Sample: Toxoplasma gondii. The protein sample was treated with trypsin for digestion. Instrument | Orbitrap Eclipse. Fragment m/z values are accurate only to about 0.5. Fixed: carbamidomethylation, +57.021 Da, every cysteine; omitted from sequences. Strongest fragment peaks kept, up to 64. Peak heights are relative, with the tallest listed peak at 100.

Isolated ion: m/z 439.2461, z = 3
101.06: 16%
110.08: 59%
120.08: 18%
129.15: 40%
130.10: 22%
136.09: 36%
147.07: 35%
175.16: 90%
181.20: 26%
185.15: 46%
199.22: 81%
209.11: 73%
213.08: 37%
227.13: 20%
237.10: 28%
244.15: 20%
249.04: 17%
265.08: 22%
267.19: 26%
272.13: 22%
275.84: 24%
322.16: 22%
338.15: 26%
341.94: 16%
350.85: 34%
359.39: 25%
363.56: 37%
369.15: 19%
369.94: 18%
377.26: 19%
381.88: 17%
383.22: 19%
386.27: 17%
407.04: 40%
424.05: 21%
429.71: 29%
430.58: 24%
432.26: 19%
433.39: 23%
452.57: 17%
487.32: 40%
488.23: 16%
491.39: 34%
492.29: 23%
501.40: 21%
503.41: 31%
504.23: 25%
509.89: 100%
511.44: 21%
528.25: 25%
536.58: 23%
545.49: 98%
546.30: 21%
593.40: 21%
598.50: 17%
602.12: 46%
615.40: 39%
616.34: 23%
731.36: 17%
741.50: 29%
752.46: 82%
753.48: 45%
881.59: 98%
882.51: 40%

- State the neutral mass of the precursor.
  Evaluating 3 × (m/z − 1.00728) gives 1314.716 Da.

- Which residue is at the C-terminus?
  That is arginine (R).

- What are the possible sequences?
  1. LLAHEHQQALR (99%)

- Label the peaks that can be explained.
  175.16 -> y1 +R | 359.39 -> y3 +AL | 487.32 -> y4 +Q | 244.15 -> y4++ | 615.40 -> y5 +Q | 752.46 -> y6 +H | 881.59 -> y7 +E | 509.89 -> y8++ +H | 545.49 -> y9++ +A | 602.12 -> y10++ +L | 227.13 -> b2 +LL | 199.22 -> a2 | 433.39 -> parent-H2O+++ | 110.08 -> immonium H | 488.23 -> y4 13C | 753.48 -> y6 13C | 882.51 -> y7 13C

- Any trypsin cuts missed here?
  It has none.

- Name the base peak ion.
  The peak at m/z 509.89 is y8++: the last 8 residues (HEHQQALR), charge 2+.

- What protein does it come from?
  ER membrane protein complex subunit 7 beta-sandwich domain-containing protein (TGME49_243390, S8F3U7), residues 266 to 276.